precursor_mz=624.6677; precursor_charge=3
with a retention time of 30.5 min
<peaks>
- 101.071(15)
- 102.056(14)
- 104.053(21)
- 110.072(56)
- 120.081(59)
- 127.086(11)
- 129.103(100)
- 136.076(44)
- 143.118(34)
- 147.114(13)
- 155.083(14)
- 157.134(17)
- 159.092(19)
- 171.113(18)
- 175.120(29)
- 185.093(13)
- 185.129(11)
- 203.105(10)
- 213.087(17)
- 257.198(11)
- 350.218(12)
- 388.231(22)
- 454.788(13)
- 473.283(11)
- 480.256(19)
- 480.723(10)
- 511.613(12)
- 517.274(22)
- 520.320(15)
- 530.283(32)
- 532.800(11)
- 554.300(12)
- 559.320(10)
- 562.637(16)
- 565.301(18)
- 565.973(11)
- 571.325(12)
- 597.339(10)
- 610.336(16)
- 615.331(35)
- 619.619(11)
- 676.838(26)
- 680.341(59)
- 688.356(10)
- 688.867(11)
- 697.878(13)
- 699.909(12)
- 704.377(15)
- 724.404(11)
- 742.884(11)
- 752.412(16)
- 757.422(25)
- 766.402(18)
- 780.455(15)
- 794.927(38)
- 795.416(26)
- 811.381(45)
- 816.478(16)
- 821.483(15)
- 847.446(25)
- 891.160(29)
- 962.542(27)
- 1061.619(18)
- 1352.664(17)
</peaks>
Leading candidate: AVVLHPPTFVMYEAAAR
Estimated confidence: 99%
Could also be: none
Mods: none
Elemental formula: C87H134N22O22S
Monoisotopic mass: 1870.9764 Da
Error: +2.6 ppm
Matched intensity: 41%
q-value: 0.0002
From protein: Histidinol-phosphate aminotransferase (hisC, A0A8S0W986)
Location: 108-124
Taxon: Acididesulfobacillus acetoxydans
Order not shown by the fragments: A1-V2, V3-H5, P6-F9
Assignments:
175.120	y1
388.231	y4
517.274	y5
680.341	y6
811.381	y7
1352.664	y12
676.838	y12++
171.113	b2
520.320	b5
962.542	b9
1061.619	b10
742.884	b13++
143.118	a2
350.218	int. VLH
102.056	immonium E
104.053	immonium M
110.072	immonium H
120.081	immonium F
136.076	immonium Y

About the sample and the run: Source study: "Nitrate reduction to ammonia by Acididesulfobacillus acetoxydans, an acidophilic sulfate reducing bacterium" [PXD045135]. The sample comes from Acididesulfobacillus acetoxydans. Cleaved with trypsin. Instrument: Orbitrap Exploris 480 (fragmentation by HCD).